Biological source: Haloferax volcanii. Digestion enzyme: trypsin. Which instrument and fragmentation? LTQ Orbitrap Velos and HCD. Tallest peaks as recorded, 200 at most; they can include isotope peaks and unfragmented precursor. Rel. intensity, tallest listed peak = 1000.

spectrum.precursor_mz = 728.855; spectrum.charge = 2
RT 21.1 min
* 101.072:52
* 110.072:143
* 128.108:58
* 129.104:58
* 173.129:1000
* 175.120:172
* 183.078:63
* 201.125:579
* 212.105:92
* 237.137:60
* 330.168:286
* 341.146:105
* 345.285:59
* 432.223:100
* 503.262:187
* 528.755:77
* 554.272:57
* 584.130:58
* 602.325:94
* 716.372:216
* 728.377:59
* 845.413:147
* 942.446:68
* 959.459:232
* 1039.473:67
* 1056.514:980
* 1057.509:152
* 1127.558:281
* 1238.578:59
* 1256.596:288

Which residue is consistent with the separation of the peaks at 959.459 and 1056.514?
The separation is 97.055, consistent with proline (P) at residue mass 97.053.

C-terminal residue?
R, arginine.

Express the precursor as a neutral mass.
1455.695 Da, calculated as (m/z − 1.00728) × 2.

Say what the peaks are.
y1 +R at 175.120, y3 +QE at 432.223, y4 +A at 503.262, y5 +V at 602.325, y6 +N at 716.372, y7 +E at 845.413, y8 +N at 959.459, y9 +P at 1056.514, y9(2+) at 528.755, y10 +A at 1127.558, y11 +E at 1256.596, b2 +TV at 201.125, b3 +E at 330.168, y11-18 at 1238.578, a2 at 173.129, int(PN) at 212.105, int(PNE) at 341.146, imm(Q) at 101.072, y9 isotope at 1057.509

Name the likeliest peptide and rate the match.
TVEAPNENVAQER, confident, 99%

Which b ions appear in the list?
b2 and b3.

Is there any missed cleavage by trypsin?
It has none.